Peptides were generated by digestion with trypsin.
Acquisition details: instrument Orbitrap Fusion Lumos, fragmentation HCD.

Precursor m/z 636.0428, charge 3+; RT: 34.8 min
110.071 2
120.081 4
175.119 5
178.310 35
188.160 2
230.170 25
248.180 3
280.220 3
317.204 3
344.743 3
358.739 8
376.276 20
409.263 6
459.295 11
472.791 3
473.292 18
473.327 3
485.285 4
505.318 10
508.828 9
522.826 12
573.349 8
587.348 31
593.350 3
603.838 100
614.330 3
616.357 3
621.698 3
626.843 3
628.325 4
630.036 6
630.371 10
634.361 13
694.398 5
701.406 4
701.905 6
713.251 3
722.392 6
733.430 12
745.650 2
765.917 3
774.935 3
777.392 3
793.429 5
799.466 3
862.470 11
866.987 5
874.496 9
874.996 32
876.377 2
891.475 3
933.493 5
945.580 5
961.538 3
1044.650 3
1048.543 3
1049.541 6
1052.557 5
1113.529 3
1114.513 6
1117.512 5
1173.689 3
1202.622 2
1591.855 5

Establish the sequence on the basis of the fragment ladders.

For the precursor at m/z 636.0428 in charge state 3+, the neutral mass is 1905.107 Da.

The y-ion series, read from the C-terminus, with a start of 19.018 (water plus a proton):
y1 376.276: +357.258 = K(+229.16)
y2 505.318: +129.042 = E
y3 634.361: +129.043 = E
y4 733.430: +99.069 = V
y5 862.470: +129.040 = E
y6 961.538: +99.068 = V
Gap from the last y ion to MH+: 944.58 = an open gap

b series | from N-terminus | start H+ (1.007):
b(n) 945.580: +944.573 = an open gap
b(n) 1044.650: +99.070 = V
b(n) 1173.689: +129.039 = E

That gives <944.573>VEVEEK(tmt); these steps do not settle the rest.

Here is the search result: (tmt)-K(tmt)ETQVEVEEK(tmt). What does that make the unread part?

944.573 = (tmt)-K(tmt)ETQ (calculated 944.570)
Peptide mass: 1905.103 Da (calculated).

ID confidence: secure, 99%
Peak assignments: whole tag (230.170), b_2++ (358.739), y_1+ (376.276), b_3++ (409.263), b_4++ (473.292), y_2+ (505.318), b_5++ (522.826), b_6++ (587.348), precursor-H2O+++ (630.036), precursor-NH3+++ (630.371), y_3+ (634.361), b_8++ (701.406), b_8++ M+1 (701.905), y_4+ (733.430), y_5+ (862.470), b_4+ (945.580), y_6+ (961.538), b_5+ (1044.650), b_6+ (1173.689)